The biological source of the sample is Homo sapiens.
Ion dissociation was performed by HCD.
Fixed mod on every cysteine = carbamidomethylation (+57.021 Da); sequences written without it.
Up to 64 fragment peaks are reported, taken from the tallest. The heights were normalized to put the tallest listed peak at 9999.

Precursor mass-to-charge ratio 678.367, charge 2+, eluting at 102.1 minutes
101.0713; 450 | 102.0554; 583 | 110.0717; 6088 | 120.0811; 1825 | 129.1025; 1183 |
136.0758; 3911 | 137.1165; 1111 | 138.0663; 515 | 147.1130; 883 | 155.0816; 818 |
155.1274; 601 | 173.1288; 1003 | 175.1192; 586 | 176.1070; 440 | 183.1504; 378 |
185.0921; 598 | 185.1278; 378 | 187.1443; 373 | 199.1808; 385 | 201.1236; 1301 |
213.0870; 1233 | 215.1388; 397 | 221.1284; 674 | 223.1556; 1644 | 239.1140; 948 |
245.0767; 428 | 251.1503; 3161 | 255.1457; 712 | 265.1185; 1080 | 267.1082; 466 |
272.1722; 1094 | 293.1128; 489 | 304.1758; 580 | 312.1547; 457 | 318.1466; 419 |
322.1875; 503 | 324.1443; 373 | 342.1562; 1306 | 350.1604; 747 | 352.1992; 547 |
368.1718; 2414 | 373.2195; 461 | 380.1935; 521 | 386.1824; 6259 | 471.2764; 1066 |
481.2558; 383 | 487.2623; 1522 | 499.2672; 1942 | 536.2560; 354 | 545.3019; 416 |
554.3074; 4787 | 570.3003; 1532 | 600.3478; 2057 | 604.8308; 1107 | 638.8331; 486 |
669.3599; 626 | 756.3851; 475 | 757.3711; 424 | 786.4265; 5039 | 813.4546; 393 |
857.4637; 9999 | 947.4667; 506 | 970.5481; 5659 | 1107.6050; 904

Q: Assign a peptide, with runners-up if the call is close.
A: FTHLAWINTPR 99%

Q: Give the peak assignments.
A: 175.1192: y1 +R, 272.1722: y2 +P, 373.2195: y3 +T, 487.2623: y4 +N, 600.3478: y5 +I, 786.4265: y6 +W, 857.4637: y7 +A, 970.5481: y8 +L, 1107.6050: y9 +H, 554.3074: y9 2+, 604.8308: y10 2+ +T, 386.1824: b3 +FTH, 499.2672: b4 +L, 570.3003: b5 +A, 756.3851: b6 +W, 255.1457: y2-NH3, 545.3019: y9-H2O 2+, 368.1718: b3-H2O, 481.2558: b4-H2O, 221.1284: a2, 669.3599: precursor-H2O 2+, 185.1278: internal LA, 223.1556: internal HL-CO, 239.1140: internal TH, 251.1503: internal HL, 322.1875: internal HLA, 352.1992: internal THL, 110.0717: imm H, 120.0811: imm F